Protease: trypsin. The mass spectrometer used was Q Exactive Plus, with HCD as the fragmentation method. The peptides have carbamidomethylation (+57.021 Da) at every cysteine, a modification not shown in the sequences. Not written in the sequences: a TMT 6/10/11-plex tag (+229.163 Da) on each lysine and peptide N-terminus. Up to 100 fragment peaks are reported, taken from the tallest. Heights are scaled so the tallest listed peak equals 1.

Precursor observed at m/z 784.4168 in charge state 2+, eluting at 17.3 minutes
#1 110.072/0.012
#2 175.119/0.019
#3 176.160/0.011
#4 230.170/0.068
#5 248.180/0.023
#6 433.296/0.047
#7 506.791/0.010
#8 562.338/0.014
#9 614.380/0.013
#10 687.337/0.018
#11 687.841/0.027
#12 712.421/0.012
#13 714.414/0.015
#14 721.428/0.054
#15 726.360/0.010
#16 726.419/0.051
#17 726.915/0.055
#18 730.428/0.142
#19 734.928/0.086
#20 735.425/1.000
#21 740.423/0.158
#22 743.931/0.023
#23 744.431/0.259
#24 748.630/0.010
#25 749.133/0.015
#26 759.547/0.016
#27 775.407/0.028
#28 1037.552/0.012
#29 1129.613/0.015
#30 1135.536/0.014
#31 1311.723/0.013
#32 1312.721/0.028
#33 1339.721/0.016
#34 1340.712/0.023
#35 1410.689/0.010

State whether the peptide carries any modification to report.
Yes, the peptide carries phosphorylation on S5.

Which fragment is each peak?
y2 +GK	433.30
y3 +E	562.34
y5 +PA	730.43
b3 +VER	614.38
b8	1135.54
y5-H2O	712.42
y8-H3PO4^2+	506.79
b5-H3PO4	740.42
b8-H3PO4	1037.55
parent-H3PO4^2+	735.43
parent-H2O^2+	775.41
cleaved tag	230.17

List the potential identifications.
VERGS[+79.9663]PAEGK [99%]

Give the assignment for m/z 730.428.
m/z 730.428 is due to y5, that is, the last 5 residues (PAEGK), charge 1+.

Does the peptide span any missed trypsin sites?
The peptide has 1, after R3.

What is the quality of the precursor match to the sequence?
The mass error is +1.1 ppm, as the calculated m/z is 784.4159.

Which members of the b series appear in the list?
b3 and b8.